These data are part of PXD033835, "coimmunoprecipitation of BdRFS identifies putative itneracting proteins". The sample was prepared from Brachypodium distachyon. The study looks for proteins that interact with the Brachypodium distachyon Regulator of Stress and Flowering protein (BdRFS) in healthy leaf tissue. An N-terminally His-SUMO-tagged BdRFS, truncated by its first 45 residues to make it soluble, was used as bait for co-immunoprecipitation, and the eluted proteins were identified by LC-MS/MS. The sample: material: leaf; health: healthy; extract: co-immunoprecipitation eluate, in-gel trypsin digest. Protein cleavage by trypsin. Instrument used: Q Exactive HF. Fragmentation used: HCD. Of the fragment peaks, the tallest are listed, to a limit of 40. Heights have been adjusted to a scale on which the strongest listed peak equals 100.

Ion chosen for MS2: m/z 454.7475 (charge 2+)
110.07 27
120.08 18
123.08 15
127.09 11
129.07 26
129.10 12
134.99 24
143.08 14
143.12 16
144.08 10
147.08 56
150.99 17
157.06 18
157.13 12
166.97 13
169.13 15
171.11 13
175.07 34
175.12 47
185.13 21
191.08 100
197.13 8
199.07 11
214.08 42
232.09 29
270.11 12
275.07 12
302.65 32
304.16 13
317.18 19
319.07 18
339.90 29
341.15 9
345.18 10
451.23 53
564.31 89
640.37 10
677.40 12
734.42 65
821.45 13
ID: SSGLLFER
Probability: 0.99
Molecular formula: C40H65N11O13
Monoisotopic mass: 907.4763 Da
Precursor error: +4.5 ppm
Matched intensity: 54%
Cleavages seen: 7 of 7
From protein: Pre-mRNA-processing factor 19 (LOC100829617, I1I4J3)
Position in protein: 18-25
Taxon: Brachypodium distachyon
Order taken from the database: none
Ion assignments: 120.08 -> imm(F); 143.12 -> int GL-CO; 147.08 -> a2; 157.06 -> b2-H2O; 171.11 -> int GL; 175.07 -> b2; 175.12 -> y1; 214.08 -> b3-H2O; 232.09 -> b3; 304.16 -> y2; 317.18 -> a4; 345.18 -> b4; 451.23 -> y3; 564.31 -> y4; 677.40 -> y5; 734.42 -> y6; 821.45 -> y7